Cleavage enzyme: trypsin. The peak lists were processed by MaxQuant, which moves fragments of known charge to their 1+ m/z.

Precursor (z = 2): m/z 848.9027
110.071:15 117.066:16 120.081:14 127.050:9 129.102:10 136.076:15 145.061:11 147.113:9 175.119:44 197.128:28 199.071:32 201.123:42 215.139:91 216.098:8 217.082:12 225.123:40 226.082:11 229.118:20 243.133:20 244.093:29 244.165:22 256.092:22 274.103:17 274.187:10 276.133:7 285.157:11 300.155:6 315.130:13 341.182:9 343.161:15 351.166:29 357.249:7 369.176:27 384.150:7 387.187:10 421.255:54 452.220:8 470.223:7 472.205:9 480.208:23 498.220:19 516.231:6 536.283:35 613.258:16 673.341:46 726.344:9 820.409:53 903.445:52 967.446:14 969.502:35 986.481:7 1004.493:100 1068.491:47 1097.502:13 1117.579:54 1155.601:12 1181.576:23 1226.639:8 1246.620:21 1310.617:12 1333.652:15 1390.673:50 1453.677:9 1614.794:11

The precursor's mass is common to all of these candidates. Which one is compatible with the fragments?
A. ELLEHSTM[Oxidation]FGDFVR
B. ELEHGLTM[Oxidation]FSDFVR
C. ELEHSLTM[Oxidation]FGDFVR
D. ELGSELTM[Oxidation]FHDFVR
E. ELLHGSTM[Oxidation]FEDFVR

D
Matching the b and y ions to the spectrum gives 5 for A, 5 for B, 5 for C, 14 for D and 5 for E.

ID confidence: firm
Assigned peaks: immonium H = 110.071, GS-CO internal = 117.066, immonium F = 120.081, GS-H2O internal = 127.050, GS internal = 145.061, y1 = 175.119, SE-H2O internal = 199.071, a2 = 215.139, SE internal = 217.082, b2-H2O = 225.123, b2 = 243.133, GSE-H2O internal = 256.092, GSE internal = 274.103, y2 = 274.187, b3 = 300.155, b4-H2O = 369.176, b4 = 387.187, y3 = 421.255, b5-H2O = 498.220, b5 = 516.231, y4 = 536.283, y5 = 673.341, y6 = 820.409, y7-CH4SO = 903.445, y7 = 967.446, y8-CH4SO = 1004.493, y8 = 1068.491, y9-CH4SO = 1117.579, y9 = 1181.576, y10-CH4SO = 1246.620, y10 = 1310.617, y11-CH4SO = 1333.652, y12-CH4SO = 1390.673